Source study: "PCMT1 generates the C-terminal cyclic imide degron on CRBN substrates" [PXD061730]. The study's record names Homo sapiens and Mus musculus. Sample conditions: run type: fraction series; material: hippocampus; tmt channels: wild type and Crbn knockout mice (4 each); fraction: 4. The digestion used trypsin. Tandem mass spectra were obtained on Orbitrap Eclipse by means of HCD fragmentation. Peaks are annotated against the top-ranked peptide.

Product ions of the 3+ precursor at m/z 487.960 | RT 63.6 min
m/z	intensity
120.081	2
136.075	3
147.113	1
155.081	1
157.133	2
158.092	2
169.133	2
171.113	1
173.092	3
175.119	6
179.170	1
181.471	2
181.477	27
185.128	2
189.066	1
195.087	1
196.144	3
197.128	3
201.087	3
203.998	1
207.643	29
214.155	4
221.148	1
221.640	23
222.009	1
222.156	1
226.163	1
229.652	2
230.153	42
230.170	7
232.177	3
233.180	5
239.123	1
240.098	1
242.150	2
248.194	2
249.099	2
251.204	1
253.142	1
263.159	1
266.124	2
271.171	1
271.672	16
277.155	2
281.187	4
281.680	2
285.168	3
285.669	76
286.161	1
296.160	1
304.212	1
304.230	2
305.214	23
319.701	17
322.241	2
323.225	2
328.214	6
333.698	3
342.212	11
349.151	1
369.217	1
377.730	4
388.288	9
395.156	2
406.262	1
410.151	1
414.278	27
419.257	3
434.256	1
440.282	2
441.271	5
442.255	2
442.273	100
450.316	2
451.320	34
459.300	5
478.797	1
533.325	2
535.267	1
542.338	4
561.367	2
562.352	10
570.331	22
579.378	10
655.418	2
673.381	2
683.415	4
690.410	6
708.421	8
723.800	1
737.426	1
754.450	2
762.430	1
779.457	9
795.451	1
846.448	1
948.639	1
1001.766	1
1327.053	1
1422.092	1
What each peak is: LA-CO internal (157.133); AE-CO internal (173.092); LA internal (185.128); AE internal (201.087); QL-CO internal (214.155); b1^2 (221.640); y1^2 (226.163); QL internal (242.150); b2-NH3^2 (277.155); y2-NH3^2 (281.680); b2^2 (285.669); whole tag (305.214); b3-NH3^2 (333.698); b3^2 (342.212); b4-NH3^2 (369.217); b4^2 (377.730); a1 (414.278); b5^2 (442.255); b1 (442.273); y1 (451.320); a2 (542.338); y2-H2O (561.367); y2-NH3 (562.352); b2 (570.331); y2 (579.378); a3 (655.418); b3 (683.415); y3-H2O (690.410); y3 (708.421); b4-NH3 (737.426); b4 (754.450); y4-NH3 (762.430); y4 (779.457)
Proposed sequence: [TMTpro]-HQLAEQK[TMTpro] 0.99
Chemical formula: C52[13C]14H110N14[15N]4O18; Calculated monoisotopic mass: 1460.8597 Da; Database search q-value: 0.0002; Residues whose order the peaks leave open: none